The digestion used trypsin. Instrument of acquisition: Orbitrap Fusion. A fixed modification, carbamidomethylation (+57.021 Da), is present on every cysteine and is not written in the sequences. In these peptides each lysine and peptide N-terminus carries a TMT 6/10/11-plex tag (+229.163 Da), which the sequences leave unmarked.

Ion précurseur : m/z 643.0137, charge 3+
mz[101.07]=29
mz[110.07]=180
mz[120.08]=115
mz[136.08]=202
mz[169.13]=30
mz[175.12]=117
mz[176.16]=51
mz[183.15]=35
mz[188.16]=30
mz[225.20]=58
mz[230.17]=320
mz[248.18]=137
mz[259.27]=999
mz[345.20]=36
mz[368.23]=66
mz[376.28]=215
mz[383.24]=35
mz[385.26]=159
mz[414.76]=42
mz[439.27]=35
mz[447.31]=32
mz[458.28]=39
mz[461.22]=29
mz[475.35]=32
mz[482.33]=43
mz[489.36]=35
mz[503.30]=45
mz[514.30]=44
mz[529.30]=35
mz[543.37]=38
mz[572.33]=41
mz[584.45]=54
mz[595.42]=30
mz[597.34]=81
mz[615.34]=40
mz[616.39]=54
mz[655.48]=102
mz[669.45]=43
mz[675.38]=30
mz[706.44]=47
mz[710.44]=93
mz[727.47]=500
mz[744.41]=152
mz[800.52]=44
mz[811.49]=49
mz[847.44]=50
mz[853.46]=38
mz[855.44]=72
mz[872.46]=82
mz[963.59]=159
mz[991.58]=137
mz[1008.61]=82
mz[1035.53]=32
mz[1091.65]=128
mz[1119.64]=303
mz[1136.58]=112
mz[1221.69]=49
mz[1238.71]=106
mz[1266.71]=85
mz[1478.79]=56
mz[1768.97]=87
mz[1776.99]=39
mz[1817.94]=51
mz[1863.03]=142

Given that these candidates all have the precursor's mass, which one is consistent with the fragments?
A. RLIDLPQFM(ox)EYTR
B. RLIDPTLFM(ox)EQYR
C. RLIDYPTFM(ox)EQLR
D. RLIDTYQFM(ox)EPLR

The answer is D. Matches (b and y ions) = 2 for A, 2 for B, 2 for C and 8 for D.

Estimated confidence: almost certain, 99%
Peak assignments:
b4	727.47
tag ion	230.17
b7	1119.64
imm(Y)	136.08
y3	385.26
a6	963.59
y6-CH4SO	744.41
b6	991.58
a7	1091.65
y1	175.12
imm(F)	120.08
y9-CH4SO	1136.58
a8	1238.71
b4-NH3	710.44
b8	1266.71
y7-CH4SO	872.46
y5-CH4SO	597.34
y3-NH3	368.23
b10-CH4SO	1478.79
a3	584.45
b5-NH3	811.49
y4	514.30
b2-NH3	482.33
b5^2	414.76
y8-CH4SO	1035.53
b3-NH3	595.42
imm(Q)	101.07